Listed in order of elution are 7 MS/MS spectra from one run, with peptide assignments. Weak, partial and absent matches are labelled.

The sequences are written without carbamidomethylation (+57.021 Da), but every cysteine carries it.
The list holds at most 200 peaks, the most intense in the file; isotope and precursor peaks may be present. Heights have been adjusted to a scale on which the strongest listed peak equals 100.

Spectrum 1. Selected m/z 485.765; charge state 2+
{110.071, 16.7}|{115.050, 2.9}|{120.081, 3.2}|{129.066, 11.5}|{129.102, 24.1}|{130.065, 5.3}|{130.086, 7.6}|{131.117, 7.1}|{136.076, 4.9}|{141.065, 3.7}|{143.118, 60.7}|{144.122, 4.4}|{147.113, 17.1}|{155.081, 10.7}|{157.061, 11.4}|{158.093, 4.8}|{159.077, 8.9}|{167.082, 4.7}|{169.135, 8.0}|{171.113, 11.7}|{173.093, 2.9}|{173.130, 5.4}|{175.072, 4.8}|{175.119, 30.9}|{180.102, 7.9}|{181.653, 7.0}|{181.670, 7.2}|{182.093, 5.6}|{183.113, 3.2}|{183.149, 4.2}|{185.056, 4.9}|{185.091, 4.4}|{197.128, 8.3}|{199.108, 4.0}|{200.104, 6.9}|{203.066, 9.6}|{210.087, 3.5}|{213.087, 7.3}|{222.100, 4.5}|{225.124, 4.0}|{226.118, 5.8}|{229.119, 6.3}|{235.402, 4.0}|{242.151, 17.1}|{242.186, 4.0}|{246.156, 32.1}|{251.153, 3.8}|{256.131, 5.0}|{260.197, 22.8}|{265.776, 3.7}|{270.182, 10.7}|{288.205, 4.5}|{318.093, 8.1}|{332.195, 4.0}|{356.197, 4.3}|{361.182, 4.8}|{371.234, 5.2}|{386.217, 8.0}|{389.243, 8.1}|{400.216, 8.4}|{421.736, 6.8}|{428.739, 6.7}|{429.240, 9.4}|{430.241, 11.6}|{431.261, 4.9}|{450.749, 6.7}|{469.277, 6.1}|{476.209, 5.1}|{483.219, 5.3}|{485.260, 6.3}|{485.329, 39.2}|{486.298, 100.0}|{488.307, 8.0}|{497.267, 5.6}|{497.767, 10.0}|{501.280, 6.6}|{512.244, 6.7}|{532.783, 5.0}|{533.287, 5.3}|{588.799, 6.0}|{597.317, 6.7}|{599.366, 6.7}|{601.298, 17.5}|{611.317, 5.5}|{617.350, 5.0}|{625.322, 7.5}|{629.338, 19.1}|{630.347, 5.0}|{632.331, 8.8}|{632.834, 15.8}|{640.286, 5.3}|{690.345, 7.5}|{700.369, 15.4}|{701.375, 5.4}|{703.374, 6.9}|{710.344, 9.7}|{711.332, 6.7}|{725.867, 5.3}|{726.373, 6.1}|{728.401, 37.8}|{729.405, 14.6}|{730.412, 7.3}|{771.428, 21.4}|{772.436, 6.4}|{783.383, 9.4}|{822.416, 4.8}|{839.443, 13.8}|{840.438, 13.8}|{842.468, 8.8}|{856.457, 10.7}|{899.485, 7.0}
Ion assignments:
147.113: y1 +K
260.197: y2 +L
389.243: y3 +E
488.307: y4 +V
617.350: y5 +E
771.428: y7 +AT(-h2o)
386.217: y7(2+)
842.468: y8 +A
421.736: y8(2+)
899.485: y9 +G
129.066: b2 +AG
200.104: b3 +A
483.219: b6 +AT(-h2o)E
711.332: b8 +VE
129.102: y1-H2O
130.086: y1-NH3
242.186: y2-H2O
371.234: y3-H2O
182.093: b3-H2O
772.436: y7+i
Proposed peptides: {"AGAAT(-h2o)EVELK": "85%", "other": "15%"}
Share of listed intensity explained: 18%
Bond coverage: 8 of 9
Observed mass: 969.515 Da

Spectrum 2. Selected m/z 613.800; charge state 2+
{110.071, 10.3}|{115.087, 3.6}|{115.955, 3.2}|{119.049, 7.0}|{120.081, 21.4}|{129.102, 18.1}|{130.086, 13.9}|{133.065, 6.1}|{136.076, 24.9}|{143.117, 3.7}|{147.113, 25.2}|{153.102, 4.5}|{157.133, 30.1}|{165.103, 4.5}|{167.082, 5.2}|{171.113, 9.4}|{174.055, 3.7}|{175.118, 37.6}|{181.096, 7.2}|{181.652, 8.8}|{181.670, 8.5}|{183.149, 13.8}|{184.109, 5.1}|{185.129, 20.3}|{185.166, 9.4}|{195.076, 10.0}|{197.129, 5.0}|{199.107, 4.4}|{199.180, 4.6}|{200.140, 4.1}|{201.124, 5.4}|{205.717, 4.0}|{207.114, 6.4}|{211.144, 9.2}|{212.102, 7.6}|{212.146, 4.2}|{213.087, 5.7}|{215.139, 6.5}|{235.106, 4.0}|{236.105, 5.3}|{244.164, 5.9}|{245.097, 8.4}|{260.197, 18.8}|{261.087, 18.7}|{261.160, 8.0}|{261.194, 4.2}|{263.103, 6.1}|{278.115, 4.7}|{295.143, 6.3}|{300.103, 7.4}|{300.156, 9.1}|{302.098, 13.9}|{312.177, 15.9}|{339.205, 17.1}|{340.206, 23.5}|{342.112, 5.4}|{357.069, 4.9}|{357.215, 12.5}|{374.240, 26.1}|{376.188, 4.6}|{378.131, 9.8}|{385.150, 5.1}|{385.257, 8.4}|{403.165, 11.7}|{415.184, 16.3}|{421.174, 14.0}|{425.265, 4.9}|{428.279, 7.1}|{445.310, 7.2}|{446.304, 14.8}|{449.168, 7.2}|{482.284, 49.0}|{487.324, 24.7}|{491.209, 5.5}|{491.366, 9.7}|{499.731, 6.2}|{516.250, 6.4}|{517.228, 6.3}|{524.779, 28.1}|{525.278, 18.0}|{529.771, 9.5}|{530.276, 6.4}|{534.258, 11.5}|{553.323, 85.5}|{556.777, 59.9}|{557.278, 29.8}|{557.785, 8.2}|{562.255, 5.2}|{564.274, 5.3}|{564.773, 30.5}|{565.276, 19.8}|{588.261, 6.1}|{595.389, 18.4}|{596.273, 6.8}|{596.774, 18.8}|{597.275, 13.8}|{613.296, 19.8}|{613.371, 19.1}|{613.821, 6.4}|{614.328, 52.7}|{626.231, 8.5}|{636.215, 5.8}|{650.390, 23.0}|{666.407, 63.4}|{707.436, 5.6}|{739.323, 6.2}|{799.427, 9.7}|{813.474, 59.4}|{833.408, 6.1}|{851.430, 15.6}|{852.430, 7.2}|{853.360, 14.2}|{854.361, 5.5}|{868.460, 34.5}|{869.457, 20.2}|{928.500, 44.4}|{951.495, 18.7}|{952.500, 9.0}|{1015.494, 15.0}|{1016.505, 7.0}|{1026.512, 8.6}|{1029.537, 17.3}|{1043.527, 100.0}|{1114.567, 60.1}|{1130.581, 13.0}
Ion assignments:
147.113: y1 +K
260.197: y2 +L
374.240: y3 +N
487.324: y4 +L
244.164: y4(2+)
650.390: y5 +Y
868.460: y6 +W(diox)
1015.494: y7 +M(ox)
556.777: y8(2+) +P
212.102: b2 +NP
853.360: b6
129.102: y1-H2O
130.086: y1-NH3
357.215: y3-NH3
851.430: y6-NH3
951.495: y7-CH4SO
499.731: y7-NH3(2+)
524.779: y8-CH4SO(2+)
195.076: b2-NH3
295.143: b3-CH4SO
342.112: b3-NH3
184.109: a2
626.231: PM(ox)W(diox)Y internal
136.076: immonium Y
525.278: y8-CH4SO(2+)+i
557.278: y8(2+)+i
557.785: y8(2+)+2i
852.430: y6-NH3+i
854.361: b6+i
869.457: y6+i
952.500: y7-CH4SO+i
1016.505: y7+i
Proposed peptides: {"NPM(ox)W(diox)YLNLK": "90%"}
Share of listed intensity explained: 28%
Bond coverage: 8 of 8
Observed mass: 1225.585 Da

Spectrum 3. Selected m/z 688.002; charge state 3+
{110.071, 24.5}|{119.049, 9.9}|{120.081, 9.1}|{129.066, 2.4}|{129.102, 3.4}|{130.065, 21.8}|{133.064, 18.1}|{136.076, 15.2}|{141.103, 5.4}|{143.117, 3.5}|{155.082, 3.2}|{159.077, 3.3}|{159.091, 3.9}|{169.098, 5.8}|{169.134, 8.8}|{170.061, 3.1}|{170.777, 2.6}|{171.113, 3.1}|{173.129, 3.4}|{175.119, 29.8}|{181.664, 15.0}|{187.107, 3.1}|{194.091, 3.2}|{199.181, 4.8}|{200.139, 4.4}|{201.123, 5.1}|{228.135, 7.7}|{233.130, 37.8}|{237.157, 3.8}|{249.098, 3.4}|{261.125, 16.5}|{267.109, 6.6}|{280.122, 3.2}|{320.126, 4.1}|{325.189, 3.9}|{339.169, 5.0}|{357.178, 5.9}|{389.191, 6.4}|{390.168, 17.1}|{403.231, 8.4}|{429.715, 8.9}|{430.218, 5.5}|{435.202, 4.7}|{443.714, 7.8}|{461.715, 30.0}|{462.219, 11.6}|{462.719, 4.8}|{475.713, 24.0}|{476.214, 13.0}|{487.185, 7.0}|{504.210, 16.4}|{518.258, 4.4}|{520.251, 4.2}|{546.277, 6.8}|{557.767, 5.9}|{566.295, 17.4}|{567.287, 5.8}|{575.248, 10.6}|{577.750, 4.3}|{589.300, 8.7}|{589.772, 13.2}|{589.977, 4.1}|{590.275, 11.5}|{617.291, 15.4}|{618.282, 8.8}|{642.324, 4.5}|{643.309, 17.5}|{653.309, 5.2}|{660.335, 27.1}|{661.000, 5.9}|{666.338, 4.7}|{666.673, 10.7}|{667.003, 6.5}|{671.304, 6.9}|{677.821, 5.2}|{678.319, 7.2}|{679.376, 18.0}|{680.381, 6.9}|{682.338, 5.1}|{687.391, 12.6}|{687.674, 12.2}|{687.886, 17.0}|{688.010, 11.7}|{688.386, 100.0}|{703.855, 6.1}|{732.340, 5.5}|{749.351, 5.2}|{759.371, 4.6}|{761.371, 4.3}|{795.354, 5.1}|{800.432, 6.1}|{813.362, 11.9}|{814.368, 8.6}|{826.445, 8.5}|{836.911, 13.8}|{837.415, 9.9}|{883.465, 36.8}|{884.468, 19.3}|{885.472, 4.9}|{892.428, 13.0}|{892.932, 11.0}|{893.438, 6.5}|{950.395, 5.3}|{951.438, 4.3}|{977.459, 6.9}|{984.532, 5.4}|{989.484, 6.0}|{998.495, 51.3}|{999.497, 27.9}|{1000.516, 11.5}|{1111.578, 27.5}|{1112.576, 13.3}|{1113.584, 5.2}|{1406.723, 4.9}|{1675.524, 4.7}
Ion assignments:
175.119: y1 +R
403.231: y3 +LD
566.295: y4 +Y
679.376: y5 +L
826.445: y6 +F
883.465: y7 +G
998.495: y8 +D
1111.578: y9 +L
1406.723: y12 +TGH
703.855: y12(2+)
836.911: y14(2+) +HE
261.125: b2 +M(ox)L
389.191: b3 +Q
813.362: b7
475.713: b8(2+) +H
589.772: b10(2+) +LD
618.282: b11(2+) +G
759.371: y13-H2O(2+)
892.428: y15-NH3(2+)
325.189: b3-CH4SO
795.354: b7-H2O
999.497: b9-CH4SO
233.130: a2
666.338: parent-CH4SO(3+)
159.077: TG internal
249.098: HE-H2O internal
267.109: HE internal
320.126: DGF internal
110.071: immonium H
120.081: immonium F
136.076: immonium Y
476.214: b8(2+)+i
590.275: b10(2+)+i
666.673: parent-CH4SO(3+)+i
667.003: parent-CH4SO(3+)+2i
680.381: y5+i
814.368: b7+i
837.415: y14(2+)+i
884.468: y7+i
885.472: y7+2i
892.932: y15-NH3(2+)+i
893.438: y15-NH3(2+)+2i
1112.576: y9+i
1113.584: y9+2i
Proposed peptides: {"M(ox)LQHETGHLDGFLYLDR with an M+1 precursor": "99%"}
Share of listed intensity explained: 48%
Bond coverage: 12 of 16
Observed mass: 2060.984 Da (M+1 peak)

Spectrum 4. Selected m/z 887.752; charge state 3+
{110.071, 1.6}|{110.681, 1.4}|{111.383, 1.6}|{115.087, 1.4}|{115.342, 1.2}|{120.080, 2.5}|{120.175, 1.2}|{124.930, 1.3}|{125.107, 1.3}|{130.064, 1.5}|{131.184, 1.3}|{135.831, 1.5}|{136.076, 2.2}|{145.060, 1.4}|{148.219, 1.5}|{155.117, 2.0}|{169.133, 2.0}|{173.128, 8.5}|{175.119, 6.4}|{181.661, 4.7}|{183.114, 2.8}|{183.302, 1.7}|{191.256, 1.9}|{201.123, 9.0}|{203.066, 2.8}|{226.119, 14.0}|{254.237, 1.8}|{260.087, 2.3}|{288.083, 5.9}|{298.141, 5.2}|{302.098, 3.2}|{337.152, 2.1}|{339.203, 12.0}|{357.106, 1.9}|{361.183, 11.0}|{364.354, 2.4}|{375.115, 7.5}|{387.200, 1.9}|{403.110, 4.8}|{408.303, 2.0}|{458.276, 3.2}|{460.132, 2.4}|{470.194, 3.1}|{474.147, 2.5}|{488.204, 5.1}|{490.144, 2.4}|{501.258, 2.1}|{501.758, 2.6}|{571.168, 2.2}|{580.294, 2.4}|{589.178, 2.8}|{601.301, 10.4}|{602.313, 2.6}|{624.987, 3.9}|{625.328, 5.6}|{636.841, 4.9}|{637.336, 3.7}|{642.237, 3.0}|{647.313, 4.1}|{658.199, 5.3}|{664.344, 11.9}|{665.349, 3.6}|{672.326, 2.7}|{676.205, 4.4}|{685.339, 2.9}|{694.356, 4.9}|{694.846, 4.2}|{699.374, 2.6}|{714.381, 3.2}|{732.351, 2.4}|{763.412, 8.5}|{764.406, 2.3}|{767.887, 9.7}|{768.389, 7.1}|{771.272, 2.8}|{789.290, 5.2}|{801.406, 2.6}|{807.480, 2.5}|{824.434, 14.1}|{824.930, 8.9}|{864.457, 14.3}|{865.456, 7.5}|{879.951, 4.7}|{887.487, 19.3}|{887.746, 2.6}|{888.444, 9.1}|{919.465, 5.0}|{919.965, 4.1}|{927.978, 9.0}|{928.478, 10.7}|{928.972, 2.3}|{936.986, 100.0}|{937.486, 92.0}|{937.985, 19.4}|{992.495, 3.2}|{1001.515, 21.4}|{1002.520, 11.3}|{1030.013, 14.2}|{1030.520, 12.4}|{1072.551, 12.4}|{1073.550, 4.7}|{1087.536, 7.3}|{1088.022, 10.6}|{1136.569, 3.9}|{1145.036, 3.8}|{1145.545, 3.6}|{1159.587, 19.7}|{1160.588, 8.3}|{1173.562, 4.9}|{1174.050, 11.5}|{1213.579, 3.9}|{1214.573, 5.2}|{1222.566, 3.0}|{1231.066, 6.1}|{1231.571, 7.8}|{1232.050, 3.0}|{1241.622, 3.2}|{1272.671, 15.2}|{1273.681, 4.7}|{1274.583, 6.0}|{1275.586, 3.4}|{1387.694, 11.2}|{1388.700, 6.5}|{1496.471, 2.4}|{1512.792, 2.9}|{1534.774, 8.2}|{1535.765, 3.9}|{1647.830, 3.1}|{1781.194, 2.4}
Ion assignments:
175.119: y1 +R
361.183: y3 +GE
664.344: y5 +W(kyn)I
763.412: y6 +V
864.457: y7 +T
1001.515: y8 +H
501.258: y8(2+)
1072.551: y9 +A
1159.587: y10 +S
580.294: y10(2+)
1272.671: y11 +L
636.841: y11(2+)
1387.694: y12 +D
694.356: y12(2+)
1534.774: y13 +F
767.887: y13(2+)
1647.830: y14 +L
824.434: y14(2+)
936.986: y16(2+) +PQ
1030.013: y18(2+) +GE
1087.536: y19(2+) +D
1145.036: y20(2+) +D
1173.562: y21(2+) +G
1231.066: y22(2+) +D
1274.583: y23(2+) +S
201.123: b2 +LS
488.204: b5 +DGD
789.290: b8 +DGE
647.313: y5-NH3
685.339: y12-H2O(2+)
879.951: y15-NH3(2+)
927.978: y16-H2O(2+)
992.495: y17-H2O(2+)
1222.566: y22-NH3(2+)
183.114: b2-H2O
298.141: b3-H2O
470.194: b5-H2O
642.237: b7-H2O
771.272: b8-H2O
173.128: a2
887.746: parent(3+)
203.066: SD internal
226.119: PQ internal
260.087: SDG internal
288.083: DGD internal
302.098: DGE internal
339.203: PQL internal
375.115: SDGD internal
403.110: DGDD internal
601.301: PQLFD internal
714.381: PQLFDL internal
110.071: immonium H
120.080: immonium F
501.758: y8(2+)+i
665.349: y5+i
768.389: y13(2+)+i
824.930: y14(2+)+i
865.456: y7+i
928.478: y16-H2O(2+)+i
928.972: y16-H2O(2+)+2i
937.486: y16(2+)+i
937.985: y16(2+)+2i
1002.520: y8+i
1030.520: y18(2+)+i
1073.550: y9+i
1145.545: y20(2+)+i
1160.588: y10+i
1231.571: y22(2+)+i
1273.681: y11+i
1388.700: y12+i
1535.765: y13+i
Proposed peptides: {"LSDGDDGEPQLFDLSAHTVW(kyn)IGER": "90%"}
Share of listed intensity explained: 78%
Bond coverage: 19 of 23
Observed mass: 2660.234 Da

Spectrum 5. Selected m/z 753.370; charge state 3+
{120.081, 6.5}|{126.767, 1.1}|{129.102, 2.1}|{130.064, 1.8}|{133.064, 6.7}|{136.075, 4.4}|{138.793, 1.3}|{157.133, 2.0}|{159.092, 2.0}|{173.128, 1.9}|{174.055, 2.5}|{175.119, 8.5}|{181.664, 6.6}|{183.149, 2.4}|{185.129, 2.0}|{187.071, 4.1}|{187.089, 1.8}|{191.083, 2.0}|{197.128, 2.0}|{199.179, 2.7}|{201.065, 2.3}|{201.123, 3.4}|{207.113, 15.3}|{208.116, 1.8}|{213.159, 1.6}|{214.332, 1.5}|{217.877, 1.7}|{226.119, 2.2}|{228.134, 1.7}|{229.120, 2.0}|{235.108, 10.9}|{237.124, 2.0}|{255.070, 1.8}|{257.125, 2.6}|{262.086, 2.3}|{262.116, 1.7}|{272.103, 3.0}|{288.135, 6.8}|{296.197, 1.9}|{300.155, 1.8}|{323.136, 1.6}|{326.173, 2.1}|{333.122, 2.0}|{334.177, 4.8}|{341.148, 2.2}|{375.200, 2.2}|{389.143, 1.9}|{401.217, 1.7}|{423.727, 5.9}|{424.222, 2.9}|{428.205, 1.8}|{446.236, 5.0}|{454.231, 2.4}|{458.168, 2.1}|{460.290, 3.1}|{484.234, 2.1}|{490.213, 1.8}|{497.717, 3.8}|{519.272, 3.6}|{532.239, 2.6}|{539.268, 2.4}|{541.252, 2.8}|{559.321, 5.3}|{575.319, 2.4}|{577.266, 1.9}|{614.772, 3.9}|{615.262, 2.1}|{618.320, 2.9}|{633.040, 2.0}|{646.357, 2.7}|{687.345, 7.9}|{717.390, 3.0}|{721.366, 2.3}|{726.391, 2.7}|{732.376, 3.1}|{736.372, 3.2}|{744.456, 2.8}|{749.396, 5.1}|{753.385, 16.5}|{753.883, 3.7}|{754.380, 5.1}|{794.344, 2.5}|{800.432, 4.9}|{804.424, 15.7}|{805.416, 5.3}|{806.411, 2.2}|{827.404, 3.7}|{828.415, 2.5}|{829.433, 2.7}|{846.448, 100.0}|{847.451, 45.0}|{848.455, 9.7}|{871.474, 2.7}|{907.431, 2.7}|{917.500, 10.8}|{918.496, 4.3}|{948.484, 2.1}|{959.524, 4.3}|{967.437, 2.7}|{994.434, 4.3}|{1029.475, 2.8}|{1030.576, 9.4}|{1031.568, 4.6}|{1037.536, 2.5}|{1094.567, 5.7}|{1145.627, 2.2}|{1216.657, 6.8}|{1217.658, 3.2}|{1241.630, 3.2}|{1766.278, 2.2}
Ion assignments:
175.119: y1 +R
375.200: y3 +AE
446.236: y4 +A
559.321: y5 +I
749.396: y6 +W(kyn)
846.448: y7 +P
423.727: y7(2+)
959.524: y8 +I
1030.576: y9 +A
235.108: b2 +SF
334.177: b3 +V
577.266: b5 +EN
732.376: y6-NH3
207.113: a2
157.133: AI-CO internal
185.129: AI internal
201.123: VE-CO internal
228.134: NL internal
229.120: VE internal
262.086: NM(ox) internal
288.135: PW(kyn) internal
333.122: NM(ox)A internal
401.217: IPW(kyn) internal
120.081: immonium F
136.075: immonium Y
159.092: immonium W
208.116: a2+i
847.451: y7+i
848.455: y7+2i
Proposed peptides: {"SFVENYNLNM(ox)AIPW(kyn)IAAER": "90%"}
Share of listed intensity explained: 51%
Bond coverage: 11 of 18
Observed mass: 2257.088 Da

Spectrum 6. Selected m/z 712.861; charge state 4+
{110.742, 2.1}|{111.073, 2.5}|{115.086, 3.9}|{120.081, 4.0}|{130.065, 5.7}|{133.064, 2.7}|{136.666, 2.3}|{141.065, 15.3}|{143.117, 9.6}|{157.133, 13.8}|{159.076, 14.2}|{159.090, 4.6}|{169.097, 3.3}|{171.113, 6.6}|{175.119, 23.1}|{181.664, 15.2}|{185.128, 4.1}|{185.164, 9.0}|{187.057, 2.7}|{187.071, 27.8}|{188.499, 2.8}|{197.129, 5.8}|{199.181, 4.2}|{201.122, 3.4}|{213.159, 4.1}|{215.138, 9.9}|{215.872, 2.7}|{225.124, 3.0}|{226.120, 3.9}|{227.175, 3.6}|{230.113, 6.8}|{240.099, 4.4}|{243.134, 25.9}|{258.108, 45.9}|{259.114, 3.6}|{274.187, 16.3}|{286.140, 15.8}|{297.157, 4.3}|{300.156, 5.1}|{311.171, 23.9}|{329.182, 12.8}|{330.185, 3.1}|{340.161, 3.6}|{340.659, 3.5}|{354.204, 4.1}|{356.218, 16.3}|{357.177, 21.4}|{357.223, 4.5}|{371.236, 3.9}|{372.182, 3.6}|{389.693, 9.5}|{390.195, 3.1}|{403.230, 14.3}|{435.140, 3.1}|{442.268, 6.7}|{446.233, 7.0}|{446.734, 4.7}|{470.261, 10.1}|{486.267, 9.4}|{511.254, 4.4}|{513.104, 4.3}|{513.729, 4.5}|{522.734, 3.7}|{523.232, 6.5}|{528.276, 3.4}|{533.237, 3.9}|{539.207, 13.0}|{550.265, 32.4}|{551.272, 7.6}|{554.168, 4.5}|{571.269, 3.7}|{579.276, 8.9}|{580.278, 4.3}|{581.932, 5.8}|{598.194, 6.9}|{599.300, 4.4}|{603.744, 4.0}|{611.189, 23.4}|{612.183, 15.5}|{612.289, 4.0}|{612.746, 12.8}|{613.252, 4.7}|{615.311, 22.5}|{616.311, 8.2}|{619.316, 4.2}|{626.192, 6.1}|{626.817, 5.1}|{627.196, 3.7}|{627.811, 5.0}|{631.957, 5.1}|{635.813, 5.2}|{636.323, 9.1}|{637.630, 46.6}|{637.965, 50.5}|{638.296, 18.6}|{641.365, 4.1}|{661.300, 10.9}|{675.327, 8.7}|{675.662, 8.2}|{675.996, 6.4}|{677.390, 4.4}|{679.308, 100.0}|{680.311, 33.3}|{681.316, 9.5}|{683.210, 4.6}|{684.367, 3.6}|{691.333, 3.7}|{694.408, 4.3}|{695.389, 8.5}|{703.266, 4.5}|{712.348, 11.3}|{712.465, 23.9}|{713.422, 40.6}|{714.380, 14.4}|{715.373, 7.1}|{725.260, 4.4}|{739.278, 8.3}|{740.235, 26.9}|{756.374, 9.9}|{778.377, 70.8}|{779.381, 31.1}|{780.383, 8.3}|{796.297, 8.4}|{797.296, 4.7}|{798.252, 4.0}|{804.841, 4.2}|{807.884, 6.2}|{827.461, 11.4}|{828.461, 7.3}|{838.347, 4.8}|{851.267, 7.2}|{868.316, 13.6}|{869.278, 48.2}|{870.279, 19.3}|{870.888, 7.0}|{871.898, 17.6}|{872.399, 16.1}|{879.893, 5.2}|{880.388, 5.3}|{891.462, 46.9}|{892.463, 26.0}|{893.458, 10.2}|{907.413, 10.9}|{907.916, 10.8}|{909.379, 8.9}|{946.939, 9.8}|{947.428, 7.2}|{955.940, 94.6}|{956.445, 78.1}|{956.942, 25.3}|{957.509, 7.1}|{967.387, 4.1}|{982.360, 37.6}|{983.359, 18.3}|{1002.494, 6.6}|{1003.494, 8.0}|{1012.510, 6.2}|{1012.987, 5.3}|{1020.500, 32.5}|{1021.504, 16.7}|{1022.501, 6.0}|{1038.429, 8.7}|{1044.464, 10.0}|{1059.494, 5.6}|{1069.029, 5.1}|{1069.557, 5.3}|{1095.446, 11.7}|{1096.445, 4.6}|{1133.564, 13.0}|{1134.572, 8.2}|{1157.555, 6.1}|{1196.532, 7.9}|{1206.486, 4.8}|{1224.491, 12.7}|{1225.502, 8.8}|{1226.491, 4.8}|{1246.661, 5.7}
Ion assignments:
175.119: y1 +R
619.316: y6
756.374: y7 +H
1059.494: y10 +TSD
1196.532: y11 +H
871.898: y16(2+)
907.413: y17(2+) +A
955.940: y18(2+) +P
637.630: y18(3+)
675.327: y19(3+) +L
1069.029: y20(2+) +L
185.128: b2 +AL
300.156: b3 +D
357.177: b4 +G
470.261: b5 +L
946.939: y18-H2O(2+)
947.428: y18-NH3(2+)
157.133: a2
329.182: a4
442.268: a5
226.120: PAG internal
286.140: LDG internal
297.157: PAGA internal
356.218: LLE internal
159.090: immonium W
330.185: a4+i
357.223: LLE internal+i
637.965: y18(3+)+i
638.296: y18(3+)+2i
675.662: y19(3+)+i
675.996: y19(3+)+2i
872.399: y16(2+)+i
907.916: y17(2+)+i
956.445: y18(2+)+i
956.942: y18(2+)+2i
Proposed peptides: {"ALDGLLELLPAGAW(kyn)LDHTSDHAQASSR": "80%", "other": "20%"}
Observed mass: 2847.415 Da

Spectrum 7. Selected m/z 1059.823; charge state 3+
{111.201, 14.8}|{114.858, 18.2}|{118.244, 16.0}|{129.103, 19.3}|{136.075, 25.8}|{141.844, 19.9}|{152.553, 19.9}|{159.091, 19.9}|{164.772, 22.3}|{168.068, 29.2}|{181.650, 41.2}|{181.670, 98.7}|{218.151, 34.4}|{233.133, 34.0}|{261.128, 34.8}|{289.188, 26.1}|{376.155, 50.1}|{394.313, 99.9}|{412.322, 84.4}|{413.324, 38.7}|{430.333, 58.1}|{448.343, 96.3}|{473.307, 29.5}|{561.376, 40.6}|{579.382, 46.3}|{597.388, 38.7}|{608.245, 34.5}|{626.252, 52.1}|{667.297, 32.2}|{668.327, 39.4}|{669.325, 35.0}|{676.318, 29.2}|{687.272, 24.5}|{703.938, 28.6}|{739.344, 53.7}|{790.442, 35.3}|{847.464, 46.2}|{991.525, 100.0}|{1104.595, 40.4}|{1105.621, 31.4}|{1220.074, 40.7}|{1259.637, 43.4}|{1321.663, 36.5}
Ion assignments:
218.151: y2 +AK
289.188: y3 +A
473.307: y5 +AL
790.442: y8 +PGY
847.464: y9 +G
991.525: y11 +GS
1104.595: y12 +L
1321.663: y14 +GC
261.128: b2 +M(ox)I
376.155: b3 +D
626.252: b5 +SY
739.344: b6 +L
129.103: y1-H2O
608.245: b5-H2O
233.133: a2
136.075: immonium Y
159.091: immonium W
Proposed peptides: {"M(ox)IDSYLPGCWLDSGPFGCLGSGPGYALAAK with an M+1 precursor": "90%"}
Share of listed intensity explained: 38%
Bond coverage: 12 of 29
Observed mass: 3176.447 Da (M+1 peak)

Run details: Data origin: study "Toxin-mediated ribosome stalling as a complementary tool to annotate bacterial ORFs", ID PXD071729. Sample origin: Mycobacterium tuberculosis H37Rv. Cleaved with trypsin. The peptides were measured on Orbitrap Eclipse.